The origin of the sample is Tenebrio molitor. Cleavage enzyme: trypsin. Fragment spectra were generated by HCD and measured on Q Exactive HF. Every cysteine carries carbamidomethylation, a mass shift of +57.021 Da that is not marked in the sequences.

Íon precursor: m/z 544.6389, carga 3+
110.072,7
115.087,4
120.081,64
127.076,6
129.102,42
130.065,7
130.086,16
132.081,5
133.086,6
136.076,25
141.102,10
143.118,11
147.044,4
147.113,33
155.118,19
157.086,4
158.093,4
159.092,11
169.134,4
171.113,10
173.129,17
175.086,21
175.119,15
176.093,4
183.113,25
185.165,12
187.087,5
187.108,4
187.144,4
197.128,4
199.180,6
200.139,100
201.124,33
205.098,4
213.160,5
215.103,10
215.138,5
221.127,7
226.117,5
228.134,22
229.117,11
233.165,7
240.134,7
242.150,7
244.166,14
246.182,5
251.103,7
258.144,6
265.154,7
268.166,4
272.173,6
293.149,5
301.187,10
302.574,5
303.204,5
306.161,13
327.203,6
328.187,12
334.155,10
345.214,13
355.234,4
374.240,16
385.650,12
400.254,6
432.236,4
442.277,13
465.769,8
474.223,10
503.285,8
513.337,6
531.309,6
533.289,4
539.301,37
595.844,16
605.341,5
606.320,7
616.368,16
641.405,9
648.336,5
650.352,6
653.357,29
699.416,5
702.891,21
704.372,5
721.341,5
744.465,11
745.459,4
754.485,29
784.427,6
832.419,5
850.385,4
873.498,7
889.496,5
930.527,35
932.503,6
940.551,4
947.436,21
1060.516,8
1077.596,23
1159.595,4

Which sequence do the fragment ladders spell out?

The precursor's neutral mass is 1630.895 Da, given m/z 544.6389 and charge 3+.

The y-ion series, read from the C-terminus, with a start of 19.018 (water plus a proton):
y1 147.113: +128.095 = K
y2 246.182: +99.069 = V
y3 303.204: +57.022 = G
y4 374.240: +71.036 = A
y5 503.285: +129.045 = E
y6 616.368: +113.083 = L/I
y7 744.465: +128.097 = K
y8 873.498: +129.033 = E
y9 930.527: +57.029 = G
y10 1077.596: +147.069 = F
Last y ion to MH+: 554.31 = an open gap

b ions in order from the N-terminus, measured from a proton (1.007):
b2 228.134: +227.127 = a gap that fits A + R, or L/I + N, or Q + V (order open)
b3 327.203: +99.069 = V

Given the precursor mass, the b ion at 327.203 and the y ion at 1077.596 break bonds that are 228.11 apart: a gap that fits D + L/I, or E + V, or M + P (order open)

That gives {227.127}V{228.11}FGEKLEAGVK; these steps do not settle the rest. L stands for leucine or isoleucine, which have the same mass.

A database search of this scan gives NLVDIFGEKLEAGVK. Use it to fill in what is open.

Gap 227.127 -> NL (227.127)
Gap 228.11 -> DI (228.111)
The peptide's calculated mass is 1630.893 Da.

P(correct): 0.99
Assignments:
ion	m/z
imm. F	120.08
y1-H2O	129.10
y1-NH3	130.09
y1	147.11
LV-CO internal	185.17
VD-CO internal	187.11
a2	200.14
DI-CO internal	201.12
FG internal	205.10
LV internal	213.16
VD internal	215.10
b2	228.13
DI internal	229.12
EK-H2O internal	240.13
y2	246.18
EK internal	258.14
y3	303.20
b3	327.20
LVD internal	328.19
y4	374.24
y9 2+	465.77
y5	503.29
y10 2+	539.30
y11 2+	595.84
y6	616.37
y12 2+	653.36
y13 2+	702.89
y7	744.47
y8	873.50
y9	930.53
y10	1077.60